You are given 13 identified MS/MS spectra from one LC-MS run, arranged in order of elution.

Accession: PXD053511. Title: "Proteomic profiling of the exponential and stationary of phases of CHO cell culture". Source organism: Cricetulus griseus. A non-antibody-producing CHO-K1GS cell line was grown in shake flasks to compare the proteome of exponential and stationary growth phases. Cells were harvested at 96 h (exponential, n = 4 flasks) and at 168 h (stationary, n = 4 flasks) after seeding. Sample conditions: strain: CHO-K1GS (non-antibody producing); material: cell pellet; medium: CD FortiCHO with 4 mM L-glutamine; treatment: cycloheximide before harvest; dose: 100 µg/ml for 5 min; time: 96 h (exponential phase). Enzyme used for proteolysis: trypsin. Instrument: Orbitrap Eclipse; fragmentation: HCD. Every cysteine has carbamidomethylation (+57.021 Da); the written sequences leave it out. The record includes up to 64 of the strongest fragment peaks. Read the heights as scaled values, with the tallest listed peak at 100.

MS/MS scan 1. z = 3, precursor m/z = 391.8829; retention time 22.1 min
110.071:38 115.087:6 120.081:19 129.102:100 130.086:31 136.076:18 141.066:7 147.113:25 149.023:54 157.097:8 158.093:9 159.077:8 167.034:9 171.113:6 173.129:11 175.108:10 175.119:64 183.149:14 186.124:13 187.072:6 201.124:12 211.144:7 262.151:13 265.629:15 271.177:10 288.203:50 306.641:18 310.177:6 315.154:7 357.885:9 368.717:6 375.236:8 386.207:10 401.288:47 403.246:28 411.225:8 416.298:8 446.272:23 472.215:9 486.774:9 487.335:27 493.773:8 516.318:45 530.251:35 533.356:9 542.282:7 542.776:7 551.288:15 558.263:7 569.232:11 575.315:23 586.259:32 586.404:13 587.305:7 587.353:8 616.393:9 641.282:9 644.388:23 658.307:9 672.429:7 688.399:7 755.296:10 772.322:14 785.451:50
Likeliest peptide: RVFLQHMSR (99%)
Modifications: none
Residues whose order the peaks leave open: R1-F3, H6-M7
Annotation: 110.071 -> imm. H, 120.081 -> b2-NH3++, 158.093 -> y1-NH3, 175.119 -> y1, 262.151 -> y2, 265.629 -> y4++, 403.246 -> b3, 530.251 -> y4, 616.393 -> a5, 641.282 -> y5-NH3, 644.388 -> b5, 658.307 -> y5
Further peaks fit a co-eluting peptide: ADRENADIIR (3+, m/z 391.54): 187.072 -> b2, 288.203 -> y2, 401.288 -> y3, 472.215 -> b4, 516.318 -> y4, 586.259 -> b5, 587.353 -> y5, 772.322 -> b7

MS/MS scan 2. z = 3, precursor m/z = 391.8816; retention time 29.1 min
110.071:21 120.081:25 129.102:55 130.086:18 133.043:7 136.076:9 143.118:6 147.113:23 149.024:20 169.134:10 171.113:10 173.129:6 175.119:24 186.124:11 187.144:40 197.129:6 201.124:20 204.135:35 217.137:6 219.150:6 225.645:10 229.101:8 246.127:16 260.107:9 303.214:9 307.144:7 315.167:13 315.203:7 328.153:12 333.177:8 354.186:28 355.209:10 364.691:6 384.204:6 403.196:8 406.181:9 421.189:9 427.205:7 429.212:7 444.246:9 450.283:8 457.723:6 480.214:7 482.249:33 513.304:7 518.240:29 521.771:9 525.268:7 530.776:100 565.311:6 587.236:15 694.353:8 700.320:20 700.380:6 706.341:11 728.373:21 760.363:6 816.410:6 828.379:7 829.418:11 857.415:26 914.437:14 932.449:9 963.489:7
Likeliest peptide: IPTRPFEEGK (99%)
Modifications: none
Residues whose order the peaks leave open: T3-R4, P5-E7
Annotation: 120.081 -> imm. F, 129.102 -> y1-H2O, 130.086 -> y1-NH3, 147.113 -> y1, 186.124 -> y2-H2O, 204.135 -> y2, 225.645 -> b4-H2O++, 315.167 -> y3-H2O, 333.177 -> y3, 354.186 -> y9+++, 355.209 -> int(PTR), 450.283 -> b4-H2O, 482.249 -> y8++, 521.771 -> y9-H2O++, 530.776 -> y9++, 706.341 -> y6, 728.373 -> int(PTRPFE), 963.489 -> y8

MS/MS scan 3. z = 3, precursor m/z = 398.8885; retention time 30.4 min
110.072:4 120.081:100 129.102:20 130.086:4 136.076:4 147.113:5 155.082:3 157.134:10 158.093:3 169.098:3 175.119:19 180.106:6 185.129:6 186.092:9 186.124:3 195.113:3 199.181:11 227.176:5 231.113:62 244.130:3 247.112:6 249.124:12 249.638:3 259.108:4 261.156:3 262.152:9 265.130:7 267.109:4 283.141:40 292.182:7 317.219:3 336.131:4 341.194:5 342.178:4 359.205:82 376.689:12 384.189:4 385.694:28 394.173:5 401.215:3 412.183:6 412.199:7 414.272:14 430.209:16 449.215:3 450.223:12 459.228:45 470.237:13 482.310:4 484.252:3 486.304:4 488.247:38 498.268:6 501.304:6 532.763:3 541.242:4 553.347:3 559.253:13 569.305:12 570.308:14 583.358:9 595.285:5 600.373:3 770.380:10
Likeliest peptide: EHSLQVSPGLK (90%)
Modifications: none
Residues whose order the peaks leave open: E1-H2, S3-Q5, G9-L10
Annotation: 110.072 -> imm. H, 129.102 -> y1-H2O, 130.086 -> y1-NH3, 147.113 -> y1, 267.109 -> b2, 317.219 -> y3, 336.131 -> b3-H2O, 414.272 -> y4, 449.215 -> b4-H2O, 459.228 -> b9-H2O++, 501.304 -> y5, 595.285 -> b5, 600.373 -> y6

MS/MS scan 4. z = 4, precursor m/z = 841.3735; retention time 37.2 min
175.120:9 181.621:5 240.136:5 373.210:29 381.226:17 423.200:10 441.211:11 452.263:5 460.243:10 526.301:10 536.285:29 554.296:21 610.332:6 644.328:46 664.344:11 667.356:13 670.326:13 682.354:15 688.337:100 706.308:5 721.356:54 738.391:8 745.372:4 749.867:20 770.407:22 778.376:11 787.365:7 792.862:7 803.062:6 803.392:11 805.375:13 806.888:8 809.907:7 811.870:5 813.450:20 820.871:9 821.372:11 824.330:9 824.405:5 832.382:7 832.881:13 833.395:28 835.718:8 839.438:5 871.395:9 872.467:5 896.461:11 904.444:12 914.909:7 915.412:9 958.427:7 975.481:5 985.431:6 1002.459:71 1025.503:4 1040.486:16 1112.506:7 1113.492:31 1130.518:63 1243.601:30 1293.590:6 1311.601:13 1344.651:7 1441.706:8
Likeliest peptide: EKADFDVVAGDEGNSSTGGSNGENEGTAGSAAPHK (90%)
Modifications: none
Residues whose order the peaks leave open: E1-D6, G10-N14, G18-N24, S30-A31, P33-K35
Annotation: 240.136 -> b2-H2O, 381.226 -> y3, 452.263 -> y4, 610.332 -> y6, 667.356 -> y7, 706.308 -> b6, 738.391 -> y8, 787.365 -> b7-H2O, 805.375 -> b7, 811.870 -> y18-H2O++, 820.871 -> y18++, 821.372 -> y18++ 13C, 839.438 -> y9, 871.395 -> y19++, 896.461 -> y10, 904.444 -> b8, 914.909 -> y20++, 915.412 -> y20++ 13C, 958.427 -> y21++, 975.481 -> b9, 1025.503 -> y11

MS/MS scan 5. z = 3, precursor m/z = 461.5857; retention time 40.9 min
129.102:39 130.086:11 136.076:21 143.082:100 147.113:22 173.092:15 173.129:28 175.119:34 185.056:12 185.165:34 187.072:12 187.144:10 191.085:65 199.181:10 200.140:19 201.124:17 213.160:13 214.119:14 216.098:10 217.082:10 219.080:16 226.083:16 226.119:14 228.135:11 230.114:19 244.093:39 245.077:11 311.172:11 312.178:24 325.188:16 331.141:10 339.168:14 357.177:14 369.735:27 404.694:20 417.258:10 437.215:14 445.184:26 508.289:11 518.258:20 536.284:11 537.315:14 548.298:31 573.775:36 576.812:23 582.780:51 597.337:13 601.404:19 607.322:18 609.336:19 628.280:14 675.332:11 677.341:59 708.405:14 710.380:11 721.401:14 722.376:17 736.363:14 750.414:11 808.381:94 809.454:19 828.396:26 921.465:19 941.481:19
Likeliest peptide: VLTQLSLNSDHR (90%)
Modifications: none
Residues whose order the peaks leave open: V1-L2, T3-Q4, S6-L7, N8-D10
Annotation: 175.119 -> y1, 185.165 -> a2, 213.160 -> b2, 312.178 -> y2, 628.280 -> y5, 828.396 -> y7, 941.481 -> y8

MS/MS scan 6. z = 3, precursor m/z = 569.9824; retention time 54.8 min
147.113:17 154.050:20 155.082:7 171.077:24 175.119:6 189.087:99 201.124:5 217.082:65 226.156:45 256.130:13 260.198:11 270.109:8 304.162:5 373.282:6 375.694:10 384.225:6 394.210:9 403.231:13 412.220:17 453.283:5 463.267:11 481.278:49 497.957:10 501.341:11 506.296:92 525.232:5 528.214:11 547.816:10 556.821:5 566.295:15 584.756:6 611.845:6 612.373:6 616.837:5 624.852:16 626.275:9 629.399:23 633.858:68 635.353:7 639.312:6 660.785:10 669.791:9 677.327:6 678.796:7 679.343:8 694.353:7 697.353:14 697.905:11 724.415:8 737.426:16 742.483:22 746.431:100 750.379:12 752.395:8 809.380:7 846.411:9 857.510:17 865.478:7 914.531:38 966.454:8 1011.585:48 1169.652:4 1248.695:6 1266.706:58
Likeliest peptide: SEPKPGTPGDLQQLIK (99%)
Modifications: none
Residues whose order the peaks leave open: S1-E2
Annotation: 147.113 -> y1, 155.082 -> int(PG), 189.087 -> a2, 217.082 -> b2, 226.156 -> int(PK), 256.130 -> int(PGT), 260.198 -> y2, 270.109 -> int(PGD), 373.282 -> y3, 384.225 -> int(KPGT), 481.278 -> int(PKPGT), 497.957 -> y14+++, 501.341 -> y4, 506.296 -> y9++, 525.232 -> int(PGTPGD), 547.816 -> y10-H2O++, 556.821 -> y10++, 612.373 -> y5-NH3, 624.852 -> y12-H2O++, 629.399 -> y5, 633.858 -> y12++, 639.312 -> int(PGDLQQ), 679.343 -> b7-H2O, 697.353 -> b7, 697.905 -> y13++, 737.426 -> y14-H2O++, 742.483 -> y6, 746.431 -> y14++, 857.510 -> y7, 914.531 -> y8, 966.454 -> b10, 1011.585 -> y9, 1169.652 -> y11, 1248.695 -> y12-H2O, 1266.706 -> y12

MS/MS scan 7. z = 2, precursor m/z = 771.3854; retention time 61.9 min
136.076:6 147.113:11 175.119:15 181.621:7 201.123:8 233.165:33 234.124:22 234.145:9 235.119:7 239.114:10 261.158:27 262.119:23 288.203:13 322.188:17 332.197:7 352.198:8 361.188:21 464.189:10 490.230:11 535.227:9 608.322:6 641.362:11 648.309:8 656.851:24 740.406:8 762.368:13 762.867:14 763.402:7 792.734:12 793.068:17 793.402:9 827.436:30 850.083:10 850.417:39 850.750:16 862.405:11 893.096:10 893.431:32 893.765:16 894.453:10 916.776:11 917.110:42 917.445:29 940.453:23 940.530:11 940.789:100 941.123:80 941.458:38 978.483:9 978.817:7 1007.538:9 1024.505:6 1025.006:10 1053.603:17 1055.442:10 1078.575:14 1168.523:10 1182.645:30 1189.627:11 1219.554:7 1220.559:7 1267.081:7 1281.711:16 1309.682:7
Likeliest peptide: DNPHAIYEDLINK (99%)
Modifications: none
Residues whose order the peaks leave open: D1-N2, Y7-D9
Annotation: 136.076 -> imm. Y, 147.113 -> y1, 261.158 -> y2, 464.189 -> b4, 535.227 -> b5, 608.322 -> y10++, 648.309 -> b6, 656.851 -> y11++, 762.867 -> p-NH3++, 894.453 -> y7, 1007.538 -> y8, 1055.442 -> b9, 1078.575 -> y9, 1168.523 -> b10
Further peaks fit a co-eluting peptide: NFVELISHQQLSK (2+, m/z 771.92): 234.145 -> y2, 262.119 -> b2, 361.188 -> b3, 490.230 -> b4, 740.406 -> y6, 827.436 -> y7, 1053.603 -> y9, 1182.645 -> y10, 1281.711 -> y11, 1309.682 -> b11

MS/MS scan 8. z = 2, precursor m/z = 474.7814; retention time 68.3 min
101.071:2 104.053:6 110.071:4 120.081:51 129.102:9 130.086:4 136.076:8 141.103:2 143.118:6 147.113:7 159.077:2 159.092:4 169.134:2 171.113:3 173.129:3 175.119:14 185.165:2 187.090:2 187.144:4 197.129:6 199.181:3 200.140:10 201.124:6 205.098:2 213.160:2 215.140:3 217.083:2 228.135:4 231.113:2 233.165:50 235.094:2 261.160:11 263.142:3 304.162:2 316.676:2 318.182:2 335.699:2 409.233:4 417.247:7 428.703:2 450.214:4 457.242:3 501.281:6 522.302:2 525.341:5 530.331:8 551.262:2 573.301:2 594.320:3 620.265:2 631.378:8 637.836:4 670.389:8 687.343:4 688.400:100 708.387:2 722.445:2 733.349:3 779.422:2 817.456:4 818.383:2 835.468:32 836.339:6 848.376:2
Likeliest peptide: LFGTLLER (99%)
Modifications: none
Residues whose order the peaks leave open: none
Annotation: 120.081 -> imm. F, 159.077 -> int(GT), 175.119 -> y1, 187.144 -> int(TL-CO), 197.129 -> int(TL-H2O), 205.098 -> int(FG), 215.140 -> int(TL), 233.165 -> a2, 261.160 -> b2, 304.162 -> y2, 318.182 -> b3, 335.699 -> y6-H2O++, 409.233 -> y7-H2O++, 417.247 -> y3, 530.331 -> y4, 631.378 -> y5, 670.389 -> y6-H2O, 688.400 -> y6, 817.456 -> y7-H2O, 835.468 -> y7

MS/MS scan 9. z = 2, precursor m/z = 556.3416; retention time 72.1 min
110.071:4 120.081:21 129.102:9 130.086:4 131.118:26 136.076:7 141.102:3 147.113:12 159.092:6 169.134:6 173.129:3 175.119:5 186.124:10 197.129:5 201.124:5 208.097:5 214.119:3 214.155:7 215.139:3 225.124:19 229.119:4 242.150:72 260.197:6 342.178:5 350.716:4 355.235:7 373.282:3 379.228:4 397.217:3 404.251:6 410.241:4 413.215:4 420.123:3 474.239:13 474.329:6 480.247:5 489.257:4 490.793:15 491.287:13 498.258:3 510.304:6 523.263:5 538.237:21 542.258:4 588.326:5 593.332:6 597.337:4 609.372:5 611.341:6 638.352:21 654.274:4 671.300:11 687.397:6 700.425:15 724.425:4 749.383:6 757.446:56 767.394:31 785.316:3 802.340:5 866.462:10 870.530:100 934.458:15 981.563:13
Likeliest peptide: LQLGPETLLK (99%)
Modifications: none
Residues whose order the peaks leave open: L1-Q2, P5-E6
Annotation: 129.102 -> y1-H2O, 130.086 -> y1-NH3, 147.113 -> y1, 197.129 -> int(TL-H2O), 214.155 -> a2, 215.139 -> int(TL), 225.124 -> b2-NH3, 242.150 -> b2, 260.197 -> y2, 350.716 -> y6++, 355.235 -> b3, 373.282 -> y3, 379.228 -> y7++, 474.329 -> y4, 490.793 -> y9-H2O++, 491.287 -> y9-NH3++, 638.352 -> b6, 700.425 -> y6, 757.446 -> y7, 870.530 -> y8, 981.563 -> y9-NH3

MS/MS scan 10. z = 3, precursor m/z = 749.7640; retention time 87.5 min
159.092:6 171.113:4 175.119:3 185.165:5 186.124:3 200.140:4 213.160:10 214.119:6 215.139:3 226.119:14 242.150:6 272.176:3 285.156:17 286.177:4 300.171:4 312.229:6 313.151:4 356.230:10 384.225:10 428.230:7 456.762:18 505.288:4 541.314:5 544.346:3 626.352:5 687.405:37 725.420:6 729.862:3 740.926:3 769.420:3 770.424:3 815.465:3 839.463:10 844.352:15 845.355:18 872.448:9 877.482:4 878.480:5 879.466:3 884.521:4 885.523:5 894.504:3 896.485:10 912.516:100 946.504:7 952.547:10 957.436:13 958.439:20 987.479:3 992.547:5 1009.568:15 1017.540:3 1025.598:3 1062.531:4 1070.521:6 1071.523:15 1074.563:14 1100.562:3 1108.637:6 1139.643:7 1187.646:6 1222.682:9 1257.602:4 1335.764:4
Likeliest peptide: VANVPNTSLLVNIPQPTAASLK (90%)
Modifications: none
Residues whose order the peaks leave open: V1-A2, P5-L9, P16-K22
Annotation: 171.113 -> b2, 185.165 -> int(LV-CO), 186.124 -> int(NV-CO), 213.160 -> int(LV), 214.119 -> int(NV), 226.119 -> int(PQ), 285.156 -> b3, 313.151 -> int(PNT), 356.230 -> a4, 384.225 -> b4, 456.762 -> y9++, 626.352 -> int(PNTSLL), 687.405 -> y7, 815.465 -> y8, 878.480 -> b9-H2O, 879.466 -> b9-NH3, 894.504 -> y9-H2O, 896.485 -> b9, 912.516 -> y9, 992.547 -> b10-NH3, 1009.568 -> b10, 1025.598 -> y10, 1108.637 -> b11, 1139.643 -> y11, 1222.682 -> b12, 1335.764 -> b13
Further peaks fit a co-eluting peptide: GALWILGEYCSTK (2+, m/z 749.38): 242.150 -> b3, 428.230 -> b4, 541.314 -> b5, 844.352 -> y7, 957.436 -> y8, 1070.521 -> y9

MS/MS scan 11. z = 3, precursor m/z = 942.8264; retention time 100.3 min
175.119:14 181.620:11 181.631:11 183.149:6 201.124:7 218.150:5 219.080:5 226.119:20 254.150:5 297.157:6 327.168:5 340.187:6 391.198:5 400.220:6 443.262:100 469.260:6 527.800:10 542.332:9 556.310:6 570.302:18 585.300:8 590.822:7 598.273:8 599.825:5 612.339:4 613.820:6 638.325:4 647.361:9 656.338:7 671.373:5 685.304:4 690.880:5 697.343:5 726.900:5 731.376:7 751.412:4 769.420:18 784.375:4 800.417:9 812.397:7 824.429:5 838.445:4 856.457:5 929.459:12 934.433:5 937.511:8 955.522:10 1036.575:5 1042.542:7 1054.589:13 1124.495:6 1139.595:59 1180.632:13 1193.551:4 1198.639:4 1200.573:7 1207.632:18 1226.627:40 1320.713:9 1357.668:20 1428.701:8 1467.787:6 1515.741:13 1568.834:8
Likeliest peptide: LSAQGQAISVVGSLSAMSPLEEEVPQAK (99%)
Modifications: none
Residues whose order the peaks leave open: L1-S2, A3-Q4, G5-Q6, G12-S13, P25-Q26, A27-K28
Annotation: 201.124 -> b2, 218.150 -> y2, 219.080 -> int(MS), 226.119 -> int(PQ), 254.150 -> b3-H2O, 297.157 -> int(PQA), 340.187 -> int(PLE), 400.220 -> b4, 443.262 -> y4, 542.332 -> y5, 570.302 -> y10++, 585.300 -> b6, 598.273 -> int(PLEEE), 613.820 -> y11++, 638.325 -> b7-H2O, 656.338 -> b7, 671.373 -> y6, 697.343 -> int(PLEEEV), 751.412 -> b8-H2O, 769.420 -> b8, 800.417 -> y7, 838.445 -> b9-H2O, 856.457 -> b9, 929.459 -> y8, 937.511 -> b10-H2O, 955.522 -> b10, 1036.575 -> b11-H2O, 1042.542 -> y9, 1054.589 -> b11, 1139.595 -> y10, 1180.632 -> b13-H2O, 1198.639 -> b13, 1226.627 -> y11, 1357.668 -> y12, 1428.701 -> y13, 1515.741 -> y14

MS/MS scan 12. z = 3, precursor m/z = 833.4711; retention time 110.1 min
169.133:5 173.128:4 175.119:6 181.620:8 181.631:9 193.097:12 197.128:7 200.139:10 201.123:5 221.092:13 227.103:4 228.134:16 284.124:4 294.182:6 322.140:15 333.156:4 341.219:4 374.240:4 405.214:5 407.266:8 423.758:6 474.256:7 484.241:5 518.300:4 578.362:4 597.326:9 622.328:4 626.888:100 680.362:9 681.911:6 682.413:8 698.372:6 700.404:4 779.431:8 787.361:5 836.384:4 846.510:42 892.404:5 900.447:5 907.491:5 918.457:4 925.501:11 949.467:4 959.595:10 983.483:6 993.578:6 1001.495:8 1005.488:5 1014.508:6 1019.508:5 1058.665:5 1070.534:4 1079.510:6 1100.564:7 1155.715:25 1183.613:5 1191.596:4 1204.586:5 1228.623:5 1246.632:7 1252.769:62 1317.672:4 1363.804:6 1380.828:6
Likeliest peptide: GYTPEGTVLTVQPPVLPYIVNIK (99%)
Modifications: none
Residues whose order the peaks leave open: G1-Y2, P4-L9, P17-V20, N21-K23
Annotation: 169.133 -> int(PV-CO), 173.128 -> int(TV-CO), 193.097 -> a2, 197.128 -> int(PV), 200.139 -> int(VQ-CO), 201.123 -> int(TV), 221.092 -> b2, 227.103 -> int(PE), 228.134 -> int(VQ), 284.124 -> int(PEG), 294.182 -> int(PPV), 322.140 -> b3, 374.240 -> y3, 407.266 -> int(PPVL), 423.758 -> y7++, 484.241 -> int(PEGTV), 578.362 -> y10++, 597.326 -> int(PEGTVL), 626.888 -> y11++, 700.404 -> int(PYIVNI), 787.361 -> b8-H2O, 846.510 -> y7, 900.447 -> b9-H2O, 918.457 -> b9, 959.595 -> y8, 1001.495 -> b10-H2O, 1019.508 -> b10, 1058.665 -> y9, 1100.564 -> b11-H2O, 1155.715 -> y10, 1228.623 -> b12-H2O, 1246.632 -> b12, 1252.769 -> y11, 1363.804 -> y12-NH3, 1380.828 -> y12

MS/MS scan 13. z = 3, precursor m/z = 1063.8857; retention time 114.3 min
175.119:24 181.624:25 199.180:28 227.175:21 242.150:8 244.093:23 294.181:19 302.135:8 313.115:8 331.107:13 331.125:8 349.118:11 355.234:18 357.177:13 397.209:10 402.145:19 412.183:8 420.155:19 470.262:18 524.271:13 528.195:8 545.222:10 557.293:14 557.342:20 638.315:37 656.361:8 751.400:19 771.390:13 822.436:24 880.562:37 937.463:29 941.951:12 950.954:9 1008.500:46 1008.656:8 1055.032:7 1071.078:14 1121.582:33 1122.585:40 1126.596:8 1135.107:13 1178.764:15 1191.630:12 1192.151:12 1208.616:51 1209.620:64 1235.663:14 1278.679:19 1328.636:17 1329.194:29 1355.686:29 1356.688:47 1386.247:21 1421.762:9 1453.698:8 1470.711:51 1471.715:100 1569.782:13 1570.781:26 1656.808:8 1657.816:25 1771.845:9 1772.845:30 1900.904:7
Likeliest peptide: CSTAITSSLQTMQQDMIDGLKPLLPVSVR (90%)
Modifications: only the fixed ones
Residues whose order the peaks leave open: C1-T3, S7-L9, T11-D18, G19-L20, P22-L24, P25-V28
Annotation: 175.119 -> y1, 331.107 -> b3-H2O, 349.118 -> b3, 402.145 -> b4-H2O, 420.155 -> b4, 557.342 -> y5, 880.562 -> y8, 1008.656 -> y9, 1071.078 -> y19++, 1126.596 -> y20-NH3++, 1135.107 -> y20++, 1178.764 -> y11, 1278.679 -> y23++, 1329.194 -> y24++